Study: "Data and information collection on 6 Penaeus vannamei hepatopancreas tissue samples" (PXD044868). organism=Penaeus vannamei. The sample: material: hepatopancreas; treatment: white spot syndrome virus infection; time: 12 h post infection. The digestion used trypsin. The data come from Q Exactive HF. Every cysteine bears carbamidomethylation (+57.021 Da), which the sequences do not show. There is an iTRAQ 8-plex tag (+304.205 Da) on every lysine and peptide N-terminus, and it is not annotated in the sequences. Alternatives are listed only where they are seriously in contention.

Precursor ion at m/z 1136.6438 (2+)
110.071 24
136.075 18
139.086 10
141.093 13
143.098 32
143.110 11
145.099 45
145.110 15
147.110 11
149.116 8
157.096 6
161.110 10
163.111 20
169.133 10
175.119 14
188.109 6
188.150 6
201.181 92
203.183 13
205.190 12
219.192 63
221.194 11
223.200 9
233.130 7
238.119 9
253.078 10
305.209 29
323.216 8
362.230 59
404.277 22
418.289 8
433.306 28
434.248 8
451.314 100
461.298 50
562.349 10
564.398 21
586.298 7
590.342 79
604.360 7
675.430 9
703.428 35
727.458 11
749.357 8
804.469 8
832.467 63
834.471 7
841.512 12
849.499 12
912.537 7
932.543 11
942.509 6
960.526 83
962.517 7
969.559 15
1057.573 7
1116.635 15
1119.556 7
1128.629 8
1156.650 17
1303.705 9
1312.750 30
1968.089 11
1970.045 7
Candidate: GVELEQPVFGANYIK - 99%
Mods: only the fixed ones
Formula: C91[13C]14H166N24[15N]2O29
Precursor mass error: +0.3 ppm
Bonds covered: 14 of 14
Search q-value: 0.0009
Order not fixed by the main ion series: none
Fragment matches:
110.071 24 unassigned
136.075 18 imm(Y)
139.086 10 unassigned
141.093 13 unassigned
143.098 32 unassigned
143.110 11 unassigned
145.099 45 unassigned
145.110 15 unassigned
147.110 11 unassigned
149.116 8 unassigned
157.096 6 unassigned
161.110 10 unassigned
163.111 20 unassigned
169.133 10 unassigned
175.119 14 unassigned
188.109 6 unassigned
188.150 6 unassigned
201.181 92 unassigned
203.183 13 unassigned
205.190 12 unassigned
219.192 63 unassigned
221.194 11 unassigned
223.200 9 unassigned
233.130 7 unassigned
238.119 9 unassigned
253.078 10 unassigned
305.209 29 intact tag
323.216 8 unassigned
362.230 59 b(1)
404.277 22 unassigned
418.289 8 unassigned
433.306 28 a(2)
434.248 8 unassigned
451.314 100 y(1)
461.298 50 b(2)
562.349 10 a(3)
564.398 21 y(2)
586.298 7 internal PVFGAN
590.342 79 b(3)
604.360 7 unassigned
675.430 9 a(4)
703.428 35 b(4)
727.458 11 y(3)
749.357 8 unassigned
804.469 8 a(5)
832.467 63 b(5)
834.471 7 unassigned
841.512 12 y(4)
849.499 12 unassigned
912.537 7 y(5)
932.543 11 unassigned
942.509 6 b(6)-H2O
960.526 83 b(6)
962.517 7 unassigned
969.559 15 y(6)
1057.573 7 b(7)
1116.635 15 y(7)
1119.556 7 unassigned
1128.629 8 unassigned
1156.650 17 b(8)
1303.705 9 b(9)
1312.750 30 y(9)
1968.089 11 unassigned
1970.045 7 unassigned